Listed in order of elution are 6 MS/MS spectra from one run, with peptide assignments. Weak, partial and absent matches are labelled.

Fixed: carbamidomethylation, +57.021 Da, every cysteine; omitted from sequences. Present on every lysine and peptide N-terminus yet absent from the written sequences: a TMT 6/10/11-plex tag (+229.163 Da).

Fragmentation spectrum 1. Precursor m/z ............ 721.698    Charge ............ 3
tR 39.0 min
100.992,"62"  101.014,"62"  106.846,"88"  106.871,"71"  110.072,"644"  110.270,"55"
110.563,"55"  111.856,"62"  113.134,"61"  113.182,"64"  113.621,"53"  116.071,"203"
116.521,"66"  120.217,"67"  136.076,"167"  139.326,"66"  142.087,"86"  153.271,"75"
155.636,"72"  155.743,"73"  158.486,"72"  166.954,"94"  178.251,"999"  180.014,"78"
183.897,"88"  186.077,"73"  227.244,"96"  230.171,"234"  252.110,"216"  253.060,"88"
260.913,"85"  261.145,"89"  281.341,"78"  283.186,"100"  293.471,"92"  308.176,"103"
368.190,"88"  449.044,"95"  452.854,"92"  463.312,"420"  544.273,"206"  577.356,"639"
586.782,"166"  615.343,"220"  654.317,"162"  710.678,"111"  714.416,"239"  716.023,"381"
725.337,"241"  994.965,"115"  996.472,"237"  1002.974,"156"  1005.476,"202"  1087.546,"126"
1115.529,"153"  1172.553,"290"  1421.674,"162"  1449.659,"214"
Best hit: NRDEQNEGYNHNSK
Match confidence: good
Other possibilities: none found
Ion assignments:
100.992,"62" [none]  101.014,"62" [none]  106.846,"88" [none]  106.871,"71" [none]  110.072,"644" [Imm-H]  110.270,"55" [none]
110.563,"55" [none]  111.856,"62" [none]  113.134,"61" [none]  113.182,"64" [none]  113.621,"53" [none]  116.071,"203" [none]
116.521,"66" [none]  120.217,"67" [none]  136.076,"167" [Imm-Y]  139.326,"66" [none]  142.087,"86" [none]  153.271,"75" [none]
155.636,"72" [none]  155.743,"73" [none]  158.486,"72" [none]  166.954,"94" [none]  178.251,"999" [none]  180.014,"78" [none]
183.897,"88" [none]  186.077,"73" [none]  227.244,"96" [none]  230.171,"234" [cleaved tag]  252.110,"216" [NH internal]  253.060,"88" [none]
260.913,"85" [none]  261.145,"89" [none]  281.341,"78" [none]  283.186,"100" [none]  293.471,"92" [none]  308.176,"103" [b3 2+]
368.190,"88" [none]  449.044,"95" [none]  452.854,"92" [none]  463.312,"420" [y2]  544.273,"206" [none]  577.356,"639" [y3]
586.782,"166" [b8 2+]  615.343,"220" [b3]  654.317,"162" [none]  710.678,"111" [none]  714.416,"239" [y4]  716.023,"381" [precursor-NH3 3+]
725.337,"241" [b10 2+]  994.965,"115" [none]  996.472,"237" [none]  1002.974,"156" [none]  1005.476,"202" [none]  1087.546,"126" [a7]
1115.529,"153" [b7]  1172.553,"290" [b8]  1421.674,"162" [a10]  1449.659,"214" [b10]

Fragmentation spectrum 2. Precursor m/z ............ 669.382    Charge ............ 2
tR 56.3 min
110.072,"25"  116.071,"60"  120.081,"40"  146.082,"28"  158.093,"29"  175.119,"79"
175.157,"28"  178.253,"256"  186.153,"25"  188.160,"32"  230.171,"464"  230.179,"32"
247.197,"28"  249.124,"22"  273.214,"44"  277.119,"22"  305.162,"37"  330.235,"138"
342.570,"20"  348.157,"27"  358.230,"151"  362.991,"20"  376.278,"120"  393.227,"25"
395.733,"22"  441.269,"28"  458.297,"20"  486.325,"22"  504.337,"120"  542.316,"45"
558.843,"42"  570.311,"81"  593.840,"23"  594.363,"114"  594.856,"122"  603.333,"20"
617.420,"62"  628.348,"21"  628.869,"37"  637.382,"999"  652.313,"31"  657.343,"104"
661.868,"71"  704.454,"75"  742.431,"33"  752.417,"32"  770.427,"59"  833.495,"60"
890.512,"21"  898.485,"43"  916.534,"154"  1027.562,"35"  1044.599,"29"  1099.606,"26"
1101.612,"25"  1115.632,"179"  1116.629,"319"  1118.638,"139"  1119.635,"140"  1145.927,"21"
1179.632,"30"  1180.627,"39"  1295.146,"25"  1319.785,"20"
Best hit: QM(+15.99)ESIQK
Match confidence: good
Other possibilities: none found
Ion assignments:
110.072,"25" [none]  116.071,"60" [none]  120.081,"40" [none]  146.082,"28" [none]  158.093,"29" [none]  175.119,"79" [none]
175.157,"28" [none]  178.253,"256" [none]  186.153,"25" [none]  188.160,"32" [none]  230.171,"464" [cleaved tag]  230.179,"32" [none]
247.197,"28" [none]  249.124,"22" [none]  273.214,"44" [none]  277.119,"22" [none]  305.162,"37" [none]  330.235,"138" [a1]
342.570,"20" [none]  348.157,"27" [none]  358.230,"151" [b1]  362.991,"20" [none]  376.278,"120" [y1]  393.227,"25" [none]
395.733,"22" [none]  441.269,"28" [b2-CH4SO]  458.297,"20" [none]  486.325,"22" [y2-H2O]  504.337,"120" [y2]  542.316,"45" [none]
558.843,"42" [none]  570.311,"81" [b3-CH4SO]  593.840,"23" [none]  594.363,"114" [none]  594.856,"122" [none]  603.333,"20" [none]
617.420,"62" [y3]  628.348,"21" [none]  628.869,"37" [none]  637.382,"999" [precursor-CH4SO 2+]  652.313,"31" [none]  657.343,"104" [b4-CH4SO]
661.868,"71" [none]  704.454,"75" [y4]  742.431,"33" [none]  752.417,"32" [none]  770.427,"59" [b5-CH4SO]  833.495,"60" [y5]
890.512,"21" [none]  898.485,"43" [b6-CH4SO]  916.534,"154" [y6-CH4SO]  1027.562,"35" [none]  1044.599,"29" [none]  1099.606,"26" [none]
1101.612,"25" [none]  1115.632,"179" [none]  1116.629,"319" [none]  1118.638,"139" [none]  1119.635,"140" [none]  1145.927,"21" [none]
1179.632,"30" [none]  1180.627,"39" [none]  1295.146,"25" [none]  1319.785,"20" [none]

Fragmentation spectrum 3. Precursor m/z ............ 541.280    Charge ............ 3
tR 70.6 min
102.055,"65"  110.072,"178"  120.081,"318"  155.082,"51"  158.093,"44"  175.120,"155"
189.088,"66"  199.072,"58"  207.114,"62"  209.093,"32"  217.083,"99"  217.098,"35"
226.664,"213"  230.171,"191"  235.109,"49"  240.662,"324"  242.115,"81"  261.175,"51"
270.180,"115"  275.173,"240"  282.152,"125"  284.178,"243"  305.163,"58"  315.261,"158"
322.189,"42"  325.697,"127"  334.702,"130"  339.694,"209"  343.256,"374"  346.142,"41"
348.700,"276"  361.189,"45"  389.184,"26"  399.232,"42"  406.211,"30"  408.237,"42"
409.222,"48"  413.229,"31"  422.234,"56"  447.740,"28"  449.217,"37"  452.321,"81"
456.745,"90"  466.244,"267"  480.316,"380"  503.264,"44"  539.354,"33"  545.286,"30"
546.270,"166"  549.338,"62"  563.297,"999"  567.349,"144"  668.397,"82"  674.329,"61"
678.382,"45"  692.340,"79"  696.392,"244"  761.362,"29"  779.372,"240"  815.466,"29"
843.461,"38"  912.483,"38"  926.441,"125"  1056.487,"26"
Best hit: IHSEFSEPGSFR
Match confidence: firm
Other possibilities: none found
Ion assignments:
102.055,"65" [Imm-E]  110.072,"178" [Imm-H]  120.081,"318" [Imm-F]  155.082,"51" [PG internal]  158.093,"44" [y1-NH3]  175.120,"155" [y1]
189.088,"66" [SE-CO internal]  199.072,"58" [SE-H2O internal]  207.114,"62" [FS-CO internal]  209.093,"32" [none]  217.083,"99" [SE internal]  217.098,"35" [FS-H2O internal]
226.664,"213" [none]  230.171,"191" [cleaved tag]  235.109,"49" [FS internal]  240.662,"324" [b2 2+]  242.115,"81" [PGS internal]  261.175,"51" [none]
270.180,"115" [none]  275.173,"240" [b3-H2O 2+]  282.152,"125" [y5 2+]  284.178,"243" [b3 2+]  305.163,"58" [y2-NH3]  315.261,"158" [a1]
322.189,"42" [y2]  325.697,"127" [none]  334.702,"130" [none]  339.694,"209" [b4-H2O 2+]  343.256,"374" [b1]  346.142,"41" [none]
348.700,"276" [b4 2+]  361.189,"45" [none]  389.184,"26" [PGSF internal]  399.232,"42" [none]  406.211,"30" [none]  408.237,"42" [none]
409.222,"48" [y3]  413.229,"31" [b5-H2O 2+]  422.234,"56" [b5 2+]  447.740,"28" [none]  449.217,"37" [y4-NH3]  452.321,"81" [a2]
456.745,"90" [b6-H2O 2+]  466.244,"267" [y4]  480.316,"380" [b2]  503.264,"44" [none]  539.354,"33" [a3]  545.286,"30" [y5-H2O]
546.270,"166" [y5-NH3]  549.338,"62" [b3-H2O]  563.297,"999" [y5]  567.349,"144" [b3]  668.397,"82" [a4]  674.329,"61" [y6-H2O]
678.382,"45" [b4-H2O]  692.340,"79" [y6]  696.392,"244" [b4]  761.362,"29" [y7-H2O]  779.372,"240" [y7]  815.466,"29" [a5]
843.461,"38" [b5]  912.483,"38" [b6-H2O]  926.441,"125" [y8]  1056.487,"26" [none]

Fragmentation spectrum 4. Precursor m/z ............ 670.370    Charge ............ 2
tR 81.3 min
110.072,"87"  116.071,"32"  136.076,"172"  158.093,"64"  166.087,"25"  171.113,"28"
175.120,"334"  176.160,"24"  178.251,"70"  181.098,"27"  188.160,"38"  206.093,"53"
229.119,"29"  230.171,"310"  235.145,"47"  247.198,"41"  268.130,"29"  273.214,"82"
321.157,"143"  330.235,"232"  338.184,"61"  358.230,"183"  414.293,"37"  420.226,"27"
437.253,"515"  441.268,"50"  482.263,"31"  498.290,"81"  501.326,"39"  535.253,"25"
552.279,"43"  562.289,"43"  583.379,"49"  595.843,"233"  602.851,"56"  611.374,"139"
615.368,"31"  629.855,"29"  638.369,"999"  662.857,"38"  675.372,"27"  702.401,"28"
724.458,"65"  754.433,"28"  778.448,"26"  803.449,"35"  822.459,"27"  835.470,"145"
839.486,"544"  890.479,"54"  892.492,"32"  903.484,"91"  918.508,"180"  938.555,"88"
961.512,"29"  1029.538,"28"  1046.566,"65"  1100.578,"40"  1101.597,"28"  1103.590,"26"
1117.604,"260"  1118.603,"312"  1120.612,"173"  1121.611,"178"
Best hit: QM(+15.99)GLLDVYR
Match confidence: firm
Other possibilities: none found
Ion assignments:
110.072,"87" [none]  116.071,"32" [none]  136.076,"172" [Imm-Y]  158.093,"64" [y1-NH3]  166.087,"25" [none]  171.113,"28" [none]
175.120,"334" [y1]  176.160,"24" [none]  178.251,"70" [none]  181.098,"27" [none]  188.160,"38" [none]  206.093,"53" [none]
229.119,"29" [none]  230.171,"310" [cleaved tag]  235.145,"47" [none]  247.198,"41" [none]  268.130,"29" [y4-NH3 2+]  273.214,"82" [none]
321.157,"143" [y2-NH3]  330.235,"232" [a1]  338.184,"61" [y2]  358.230,"183" [b1]  414.293,"37" [none]  420.226,"27" [y3-NH3]
437.253,"515" [y3]  441.268,"50" [b2-CH4SO]  482.263,"31" [none]  498.290,"81" [b3-CH4SO]  501.326,"39" [none]  535.253,"25" [y4-NH3]
552.279,"43" [y4]  562.289,"43" [b3]  583.379,"49" [none]  595.843,"233" [none]  602.851,"56" [none]  611.374,"139" [b4-CH4SO]
615.368,"31" [none]  629.855,"29" [none]  638.369,"999" [precursor-CH4SO 2+]  662.857,"38" [none]  675.372,"27" [b4]  702.401,"28" [none]
724.458,"65" [b5-CH4SO]  754.433,"28" [none]  778.448,"26" [y6]  803.449,"35" [none]  822.459,"27" [none]  835.470,"145" [y7]
839.486,"544" [b6-CH4SO]  890.479,"54" [none]  892.492,"32" [none]  903.484,"91" [b6]  918.508,"180" [y8-CH4SO]  938.555,"88" [b7-CH4SO]
961.512,"29" [none]  1029.538,"28" [none]  1046.566,"65" [none]  1100.578,"40" [none]  1101.597,"28" [none]  1103.590,"26" [none]
1117.604,"260" [none]  1118.603,"312" [none]  1120.612,"173" [none]  1121.611,"178" [none]

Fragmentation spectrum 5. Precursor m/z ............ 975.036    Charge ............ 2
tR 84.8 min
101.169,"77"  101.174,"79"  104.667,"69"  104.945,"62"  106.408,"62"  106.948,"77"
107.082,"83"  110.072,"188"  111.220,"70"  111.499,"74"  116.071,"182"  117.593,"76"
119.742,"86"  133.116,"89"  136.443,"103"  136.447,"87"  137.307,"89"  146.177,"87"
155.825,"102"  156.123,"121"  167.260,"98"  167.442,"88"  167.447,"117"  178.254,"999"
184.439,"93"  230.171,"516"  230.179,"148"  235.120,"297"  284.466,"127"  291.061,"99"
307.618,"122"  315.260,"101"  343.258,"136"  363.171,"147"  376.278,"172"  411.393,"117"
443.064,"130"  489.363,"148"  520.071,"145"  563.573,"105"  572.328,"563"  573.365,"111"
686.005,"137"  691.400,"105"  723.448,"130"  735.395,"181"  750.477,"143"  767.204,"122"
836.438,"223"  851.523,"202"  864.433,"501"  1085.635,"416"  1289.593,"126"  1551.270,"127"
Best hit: INDYEPHTNFLK
Match confidence: firm
Other possibilities: none found
Ion assignments:
101.169,"77" [none]  101.174,"79" [none]  104.667,"69" [none]  104.945,"62" [none]  106.408,"62" [none]  106.948,"77" [none]
107.082,"83" [none]  110.072,"188" [Imm-H]  111.220,"70" [none]  111.499,"74" [none]  116.071,"182" [none]  117.593,"76" [none]
119.742,"86" [none]  133.116,"89" [none]  136.443,"103" [none]  136.447,"87" [none]  137.307,"89" [none]  146.177,"87" [none]
155.825,"102" [none]  156.123,"121" [none]  167.260,"98" [none]  167.442,"88" [none]  167.447,"117" [none]  178.254,"999" [none]
184.439,"93" [none]  230.171,"516" [cleaved tag]  230.179,"148" [none]  235.120,"297" [none]  284.466,"127" [none]  291.061,"99" [none]
307.618,"122" [none]  315.260,"101" [a1]  343.258,"136" [b1]  363.171,"147" [TNF internal]  376.278,"172" [y1]  411.393,"117" [none]
443.064,"130" [none]  489.363,"148" [y2]  520.071,"145" [none]  563.573,"105" [none]  572.328,"563" [b3]  573.365,"111" [none]
686.005,"137" [none]  691.400,"105" [none]  723.448,"130" [none]  735.395,"181" [b4]  750.477,"143" [y4]  767.204,"122" [none]
836.438,"223" [a5]  851.523,"202" [y5]  864.433,"501" [b5]  1085.635,"416" [y7]  1289.593,"126" [none]  1551.270,"127" [none]

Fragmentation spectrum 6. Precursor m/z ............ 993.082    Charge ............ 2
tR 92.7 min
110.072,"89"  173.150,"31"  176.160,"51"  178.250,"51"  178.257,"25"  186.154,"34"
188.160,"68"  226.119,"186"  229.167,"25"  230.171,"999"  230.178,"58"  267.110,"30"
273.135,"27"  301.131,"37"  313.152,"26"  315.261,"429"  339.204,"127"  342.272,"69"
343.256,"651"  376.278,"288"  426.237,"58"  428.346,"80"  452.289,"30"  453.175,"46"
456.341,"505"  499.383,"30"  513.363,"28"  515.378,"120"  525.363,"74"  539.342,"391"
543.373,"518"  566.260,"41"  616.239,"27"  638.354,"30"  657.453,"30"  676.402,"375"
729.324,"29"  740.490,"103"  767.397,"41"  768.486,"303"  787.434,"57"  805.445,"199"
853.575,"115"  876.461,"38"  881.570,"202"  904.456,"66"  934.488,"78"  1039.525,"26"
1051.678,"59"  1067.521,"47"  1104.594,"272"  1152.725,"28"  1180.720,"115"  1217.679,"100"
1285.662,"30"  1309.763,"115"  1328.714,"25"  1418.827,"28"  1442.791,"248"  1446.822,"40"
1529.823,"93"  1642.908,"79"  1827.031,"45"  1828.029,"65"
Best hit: ILSPQILGEEHYK
Match confidence: tentative
Other possibilities: ILSPQIIGEEHYK (tentative)
Ion assignments (best match):
110.072,"89" [Imm-H]  173.150,"31" [none]  176.160,"51" [none]  178.250,"51" [none]  178.257,"25" [none]  186.154,"34" [none]
188.160,"68" [none]  226.119,"186" [PQ internal]  229.167,"25" [none]  230.171,"999" [cleaved tag]  230.178,"58" [none]  267.110,"30" [EH internal]
273.135,"27" [HY-CO internal]  301.131,"37" [HY internal]  313.152,"26" [SPQ internal]  315.261,"429" [a1]  339.204,"127" [PQI internal]  342.272,"69" [none]
343.256,"651" [b1]  376.278,"288" [y1]  426.237,"58" [LSPQ internal]  428.346,"80" [a2]  452.289,"30" [PQIL internal]  453.175,"46" [GEEH internal]
456.341,"505" [b2]  499.383,"30" [none]  513.363,"28" [none]  515.378,"120" [a3]  525.363,"74" [b3-H2O]  539.342,"391" [y2]
543.373,"518" [b3]  566.260,"41" [none]  616.239,"27" [none]  638.354,"30" [PQILGE internal]  657.453,"30" [none]  676.402,"375" [y3]
729.324,"29" [none]  740.490,"103" [a5]  767.397,"41" [none]  768.486,"303" [b5]  787.434,"57" [y4-H2O]  805.445,"199" [y4]
853.575,"115" [a6]  876.461,"38" [none]  881.570,"202" [b6]  904.456,"66" [none]  934.488,"78" [y5]  1039.525,"26" [none]
1051.678,"59" [b8]  1067.521,"47" [none]  1104.594,"272" [y7]  1152.725,"28" [a9]  1180.720,"115" [b9]  1217.679,"100" [y8]
1285.662,"30" [none]  1309.763,"115" [b10]  1328.714,"25" [y9-NH3]  1418.827,"28" [a11]  1442.791,"248" [y10]  1446.822,"40" [b11]
1529.823,"93" [y11]  1642.908,"79" [y12]  1827.031,"45" [none]  1828.029,"65" [none]

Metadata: Organism of origin: Desulfitobacterium hafniense DCB-2. Digestion protease: trypsin. Instrument: Orbitrap Fusion Lumos; fragmentation: HCD.